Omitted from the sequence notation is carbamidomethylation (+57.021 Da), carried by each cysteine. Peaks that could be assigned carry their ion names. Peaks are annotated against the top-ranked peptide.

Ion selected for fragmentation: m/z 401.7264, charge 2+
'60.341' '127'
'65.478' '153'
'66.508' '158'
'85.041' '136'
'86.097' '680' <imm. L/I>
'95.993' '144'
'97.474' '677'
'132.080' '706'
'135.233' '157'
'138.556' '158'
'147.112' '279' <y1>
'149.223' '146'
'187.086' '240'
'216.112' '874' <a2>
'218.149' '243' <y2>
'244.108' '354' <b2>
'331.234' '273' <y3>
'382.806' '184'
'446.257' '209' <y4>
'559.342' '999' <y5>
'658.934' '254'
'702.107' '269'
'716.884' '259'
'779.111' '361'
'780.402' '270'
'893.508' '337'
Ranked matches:
1. GWLDIAK | 99%
Modified residues: none
Molecular formula: C38H59N9O10
Theoretical neutral mass: 801.4385 Da
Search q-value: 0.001
Observed mass: 801.438 Da

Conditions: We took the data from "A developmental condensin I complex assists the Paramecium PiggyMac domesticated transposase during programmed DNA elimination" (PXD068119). Sample: Paramecium tetraurelia. Proteolysis was carried out with trypsin. Recorded on timsTOF Pro 2.